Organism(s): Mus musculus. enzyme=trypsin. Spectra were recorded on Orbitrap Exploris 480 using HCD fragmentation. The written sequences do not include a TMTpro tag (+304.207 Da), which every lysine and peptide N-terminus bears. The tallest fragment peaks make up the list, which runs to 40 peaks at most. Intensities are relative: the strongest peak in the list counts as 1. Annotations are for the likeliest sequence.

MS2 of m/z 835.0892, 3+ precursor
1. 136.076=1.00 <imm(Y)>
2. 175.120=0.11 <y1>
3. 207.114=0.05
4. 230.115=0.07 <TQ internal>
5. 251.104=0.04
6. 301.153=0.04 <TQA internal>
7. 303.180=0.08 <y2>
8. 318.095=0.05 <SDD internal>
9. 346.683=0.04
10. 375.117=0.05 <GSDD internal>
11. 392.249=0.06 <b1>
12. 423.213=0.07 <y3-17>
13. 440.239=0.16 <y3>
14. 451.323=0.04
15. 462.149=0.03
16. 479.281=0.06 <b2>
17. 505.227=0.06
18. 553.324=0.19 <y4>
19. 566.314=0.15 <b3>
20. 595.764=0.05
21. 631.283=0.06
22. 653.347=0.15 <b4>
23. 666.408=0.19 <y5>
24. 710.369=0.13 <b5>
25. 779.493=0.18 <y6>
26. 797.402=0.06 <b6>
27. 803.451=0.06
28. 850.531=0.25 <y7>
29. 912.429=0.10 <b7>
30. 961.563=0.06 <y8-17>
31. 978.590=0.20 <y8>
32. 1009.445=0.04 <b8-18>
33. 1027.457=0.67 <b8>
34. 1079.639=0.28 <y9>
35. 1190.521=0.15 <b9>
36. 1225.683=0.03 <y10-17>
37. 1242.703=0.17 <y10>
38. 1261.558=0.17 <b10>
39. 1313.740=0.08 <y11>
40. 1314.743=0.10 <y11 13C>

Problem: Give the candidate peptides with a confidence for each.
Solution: SSSSGSDDYAYTQALLLHQR
Assignment confidence: 99%

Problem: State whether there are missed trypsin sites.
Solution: No, none.

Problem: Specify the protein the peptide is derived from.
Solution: TGF-beta-activated kinase 1 and MAP3K7-binding protein 3 (Tab3, Q571K4), residues 508 to 527.

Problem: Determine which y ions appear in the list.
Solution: y1, y2, y3, y4, y5, y6, y7, y8, y9, y10 and y11.